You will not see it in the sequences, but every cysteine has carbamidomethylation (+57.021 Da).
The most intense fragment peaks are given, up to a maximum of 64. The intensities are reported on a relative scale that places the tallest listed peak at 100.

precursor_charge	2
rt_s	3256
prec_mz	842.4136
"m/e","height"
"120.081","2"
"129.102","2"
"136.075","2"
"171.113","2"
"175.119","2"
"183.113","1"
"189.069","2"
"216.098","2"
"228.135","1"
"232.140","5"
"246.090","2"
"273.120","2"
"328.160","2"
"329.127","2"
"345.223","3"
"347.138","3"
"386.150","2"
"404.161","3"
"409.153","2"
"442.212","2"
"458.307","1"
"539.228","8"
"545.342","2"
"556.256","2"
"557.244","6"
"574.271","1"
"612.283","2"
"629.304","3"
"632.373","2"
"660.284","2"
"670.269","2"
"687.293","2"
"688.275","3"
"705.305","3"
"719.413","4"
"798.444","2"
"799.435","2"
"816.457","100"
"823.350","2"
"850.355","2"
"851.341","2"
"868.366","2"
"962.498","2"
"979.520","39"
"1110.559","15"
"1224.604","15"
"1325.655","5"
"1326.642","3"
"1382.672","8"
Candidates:
  LGMGTNMYPSSSLLGR (0.99)
Elemental formula: C71H118N20O23S2 | Calculated mass: 1682.8120 Da | Error: +0.4 ppm | Measured neutral mass: 1682.813 Da
Annotated peaks:
Imm-Y	136.075
b2	171.113
y1	175.119
int(GM)	189.069
int(TN)	216.098
y2	232.140
int(NM)	246.090
int(GTN)	273.120
int(TNM-H2O)	329.127
y3	345.223
int(TNM)	347.138
int(MGTN)	404.161
int(NMY)	409.153
b5-H2O	442.212
y4	458.307
y5	545.342
b6-H2O	556.256
y6	632.373
b7-H2O	687.293
b7-NH3	688.275
b7	705.305
y8-H2O	798.444
y8-NH3	799.435
y8	816.457
b8-H2O	850.355
b8-NH3	851.341
b8	868.366
y9-NH3	962.498
y9	979.520
y10	1110.559
y11	1224.604
y12	1325.655
y13	1382.672

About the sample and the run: The peptides come from proteins digested with trypsin. Acquisition was done on Q Exactive HF.